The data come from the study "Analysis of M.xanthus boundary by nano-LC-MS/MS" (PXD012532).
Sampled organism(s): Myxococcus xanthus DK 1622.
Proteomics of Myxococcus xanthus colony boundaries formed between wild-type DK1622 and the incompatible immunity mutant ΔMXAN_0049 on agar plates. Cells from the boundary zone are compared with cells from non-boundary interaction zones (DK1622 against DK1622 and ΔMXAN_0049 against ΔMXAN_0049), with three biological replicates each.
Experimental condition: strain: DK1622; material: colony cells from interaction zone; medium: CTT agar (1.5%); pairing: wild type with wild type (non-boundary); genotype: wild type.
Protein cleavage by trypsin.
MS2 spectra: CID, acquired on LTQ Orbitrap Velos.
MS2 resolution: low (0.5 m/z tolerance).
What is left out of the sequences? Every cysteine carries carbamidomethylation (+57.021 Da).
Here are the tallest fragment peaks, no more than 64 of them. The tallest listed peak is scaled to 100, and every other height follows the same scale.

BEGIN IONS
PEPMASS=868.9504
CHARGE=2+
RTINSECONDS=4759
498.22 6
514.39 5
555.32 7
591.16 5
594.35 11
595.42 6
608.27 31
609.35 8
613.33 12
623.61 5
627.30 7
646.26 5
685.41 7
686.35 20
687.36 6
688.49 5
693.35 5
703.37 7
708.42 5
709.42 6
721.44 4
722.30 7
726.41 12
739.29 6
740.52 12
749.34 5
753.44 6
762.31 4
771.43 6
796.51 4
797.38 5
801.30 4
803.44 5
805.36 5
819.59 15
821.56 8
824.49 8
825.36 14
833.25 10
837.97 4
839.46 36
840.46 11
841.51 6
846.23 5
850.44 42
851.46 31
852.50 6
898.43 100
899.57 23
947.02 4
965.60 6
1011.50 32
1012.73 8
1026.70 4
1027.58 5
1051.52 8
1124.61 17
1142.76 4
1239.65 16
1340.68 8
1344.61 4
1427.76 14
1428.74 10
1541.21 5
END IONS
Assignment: VPISTDIIPDMGPEPR
Conf.: 0.99
Mods: none
Chemical formula: C76H125N19O25S
Calculated mass: 1735.8815 Da
Precursor mass error: +2.7 ppm
Explained intensity: 52%
Bond coverage: 9 of 15
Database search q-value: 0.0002
Protein: Adventurous gliding motility protein (MXAN_2915, Q1D897)
Position in protein: 259-274
Species: Myxococcus xanthus
Precursor neutral mass: 1735.886 Da
Peaks accounted for:
555.32: y5
613.33: b6
686.35: y6
687.36: y6 M+1
708.42: b7-H2O
709.42: b7-NH3
726.41: b7
801.30: y7
819.59: y15++
821.56: b8-H2O
839.46: b8
840.46: b8 M+1
898.43: y8
899.57: y8 M+1
1011.50: y9
1051.52: b10
1124.61: y10
1239.65: y11 or b12
1340.68: y12
1427.76: y13
1428.74: y13 M+1